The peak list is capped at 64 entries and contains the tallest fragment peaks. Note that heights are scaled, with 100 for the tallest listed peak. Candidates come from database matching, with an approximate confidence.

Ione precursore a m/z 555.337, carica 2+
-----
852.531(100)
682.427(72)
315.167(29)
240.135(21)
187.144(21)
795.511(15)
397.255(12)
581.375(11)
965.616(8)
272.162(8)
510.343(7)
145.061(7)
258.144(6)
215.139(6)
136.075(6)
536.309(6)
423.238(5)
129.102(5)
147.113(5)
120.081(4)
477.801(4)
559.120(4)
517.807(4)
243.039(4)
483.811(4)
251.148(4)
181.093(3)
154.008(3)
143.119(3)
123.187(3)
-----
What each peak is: 129.102 y1-H2O, 145.061 b1, 147.113 y1, 187.144 internal-IT-CO, 215.139 internal-IT, 240.135 b2-H2O, 258.144 b2, 272.162 internal-GIT, 315.167 b3, 397.255 y3, 423.238 internal-TALH, 510.343 y4, 581.375 y5, 682.427 y6, 795.511 y7, 852.531 y8, 965.616 y9
Sequence: [+43.0058]-TLGITALHIK
Certainty: very likely, 90%
Next best: none close
Modifications: carbamylation on the N-terminus
Monoisotopic mass: 1108.6604 Da
Intensity explained: 87%
Cleavages seen: 8 of 9
Residues whose order the peaks leave open: H8-I9

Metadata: Organisms in this study: Spodoptera frugiperda and Trichoplusia ni. Conditions of this sample: strain: High Five; material: cells; extract: tryptic peptides, high pH reversed-phase prefractionated; method: MaxQuant Andromeda peak list, HCD FTMS. Peptides were produced with trypsin as the protease. These are deconvoluted peaks, so an ion of higher charge, the precursor included, can appear at its 1+ m/z.